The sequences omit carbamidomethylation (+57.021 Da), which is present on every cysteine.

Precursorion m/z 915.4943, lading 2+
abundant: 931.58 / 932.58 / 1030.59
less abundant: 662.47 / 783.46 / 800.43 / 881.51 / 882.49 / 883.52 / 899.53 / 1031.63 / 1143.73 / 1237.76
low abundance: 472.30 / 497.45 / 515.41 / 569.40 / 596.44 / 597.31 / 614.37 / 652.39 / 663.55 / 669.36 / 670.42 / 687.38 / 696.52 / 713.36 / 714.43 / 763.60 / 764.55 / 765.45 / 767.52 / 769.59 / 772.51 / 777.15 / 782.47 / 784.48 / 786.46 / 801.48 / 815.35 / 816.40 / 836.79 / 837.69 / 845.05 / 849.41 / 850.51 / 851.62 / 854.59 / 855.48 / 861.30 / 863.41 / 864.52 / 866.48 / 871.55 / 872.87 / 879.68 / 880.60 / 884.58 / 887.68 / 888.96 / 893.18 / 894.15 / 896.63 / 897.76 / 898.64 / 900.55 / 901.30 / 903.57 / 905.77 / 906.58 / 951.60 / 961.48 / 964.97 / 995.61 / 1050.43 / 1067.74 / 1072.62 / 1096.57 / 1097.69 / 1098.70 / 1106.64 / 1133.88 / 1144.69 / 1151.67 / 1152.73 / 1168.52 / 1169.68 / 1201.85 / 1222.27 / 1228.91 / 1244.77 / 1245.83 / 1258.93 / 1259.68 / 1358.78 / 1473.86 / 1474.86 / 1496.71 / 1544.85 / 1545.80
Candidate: WVADNTIVPATPLFSAK - very high
Elemental formula: C86H132N20O24 | Precursor error: +0.9 ppm | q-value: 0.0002 | Residues whose order the peaks leave open: W1-V2, P9-A10, P12-K17
Fragment matches: b4 = 472.30, y6 = 662.47, y6 isotope = 663.55, b6-H2O = 669.36, b6-NH3 = 670.42, b6 = 687.38, y7 = 763.60, b7-H2O = 782.47, b7-NH3 = 783.46, b7-NH3 isotope = 784.48, b7 = 800.43, b7 isotope = 801.48, a8 = 871.55, b8-H2O = 881.51, b8-NH3 = 882.49, b8-NH3 isotope = 883.52, b8 = 899.53, b8 isotope = 900.55, parent-H2O++ = 906.58, y9 = 931.58, y9 isotope = 932.58, y10 = 1030.59, y10 isotope = 1031.63, y11 = 1143.73, y11 isotope = 1144.69, b11-NH3 = 1151.67, b11-NH3 isotope = 1152.73, a12 = 1237.76, y12 = 1244.77, y13 = 1358.78, y14 = 1473.86, y14 isotope = 1474.86, y15 = 1544.85, y15 isotope = 1545.80

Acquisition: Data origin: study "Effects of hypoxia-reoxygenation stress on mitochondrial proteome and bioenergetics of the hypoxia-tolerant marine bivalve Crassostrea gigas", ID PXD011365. Biological source: Magallana gigas. Protein digestion was performed with trypsin. The fragment scans are low resolution (about ±0.5 m/z).